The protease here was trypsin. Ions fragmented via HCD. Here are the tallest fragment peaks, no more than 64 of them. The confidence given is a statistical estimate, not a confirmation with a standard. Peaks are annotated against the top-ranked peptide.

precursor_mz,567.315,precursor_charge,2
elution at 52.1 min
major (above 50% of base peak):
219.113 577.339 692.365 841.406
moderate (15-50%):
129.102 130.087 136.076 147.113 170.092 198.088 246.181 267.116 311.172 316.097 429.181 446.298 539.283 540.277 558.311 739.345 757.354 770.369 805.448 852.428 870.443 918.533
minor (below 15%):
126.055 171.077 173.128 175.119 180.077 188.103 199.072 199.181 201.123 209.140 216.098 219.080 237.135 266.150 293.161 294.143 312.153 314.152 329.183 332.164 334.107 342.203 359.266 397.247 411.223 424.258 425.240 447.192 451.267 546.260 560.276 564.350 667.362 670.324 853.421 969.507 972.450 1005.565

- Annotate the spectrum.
  129.10 (y1-H2O) | 130.09 (y1-NH3) | 147.11 (y1) | 173.13 (internal SL-CO) | 188.10 (a2) | 198.09 (b2-H2O) | 199.07 (b2-NH3) | 201.12 (internal SL) | 216.10 (b2) | 219.08 (internal MS) | 246.18 (y2) | 311.17 (b3-H2O) | 312.15 (b3-NH3) | 314.15 (internal MSL-H2O) | 316.10 (internal DMS-H2O) | 329.18 (b3) | 332.16 (internal MSL) | 334.11 (internal DMS) | 342.20 (internal LLD) | 359.27 (y3) | 424.26 (b4-H2O) | 425.24 (b4-NH3) | 446.30 (y4) | 447.19 (internal LDMS) | 539.28 (b5-H2O) | 558.31 (precursor-H2O++) | 577.34 (y5) | 670.32 (b6-H2O) | 692.37 (y6) | 757.35 (b7-H2O) | 805.45 (y7) | 870.44 (b8-H2O) | 918.53 (y8) | 969.51 (b9-H2O) | 1005.57 (y9)

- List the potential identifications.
  QSLLDMSLVK
ID confidence: firm

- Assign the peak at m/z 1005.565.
  m/z 1005.565 is due to y9, that is, the last 9 residues (SLLDMSLVK), charge 1+.

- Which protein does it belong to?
  Cell division cycle-associated protein 4 (CDCA4, Q9BXL8), residues 35 to 44.

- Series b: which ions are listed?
  b2 and b3.